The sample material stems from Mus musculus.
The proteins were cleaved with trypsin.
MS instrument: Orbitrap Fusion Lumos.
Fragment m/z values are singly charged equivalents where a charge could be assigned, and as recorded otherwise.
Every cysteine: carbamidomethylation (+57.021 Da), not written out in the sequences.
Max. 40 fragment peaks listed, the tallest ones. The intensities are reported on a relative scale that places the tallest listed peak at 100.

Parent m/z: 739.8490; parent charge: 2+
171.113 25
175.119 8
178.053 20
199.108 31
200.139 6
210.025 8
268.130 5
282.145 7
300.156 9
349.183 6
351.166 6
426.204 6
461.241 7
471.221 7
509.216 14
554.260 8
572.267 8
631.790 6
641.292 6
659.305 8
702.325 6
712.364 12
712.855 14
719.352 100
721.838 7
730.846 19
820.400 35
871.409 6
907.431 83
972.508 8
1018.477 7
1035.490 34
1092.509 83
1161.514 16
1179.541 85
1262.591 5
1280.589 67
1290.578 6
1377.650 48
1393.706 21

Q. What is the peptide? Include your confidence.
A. TPTSGQSTPICSSR
ID confidence: 0.99

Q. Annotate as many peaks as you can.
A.
ion	m/z
y6	719.352
y11	1179.541
y10	1092.509
y8	907.431
y12	1280.589
y13	1377.650
y7	820.400
y9	1035.490
b2	199.108
a2	171.113
prec-H2O++	730.846
y4	509.216
b3	300.156
y1	175.119
b7	659.305
b6	572.267
b6-H2O	554.260
int. PTSGQ	471.221
b3-H2O	282.145
b7-H2O	641.292
y6-NH3	702.325
y12-H2O++	631.790
y3	349.183
y12-H2O	1262.591

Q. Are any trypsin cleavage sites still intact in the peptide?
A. No missed cleavages.

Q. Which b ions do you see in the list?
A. b2, b3, b6 and b7.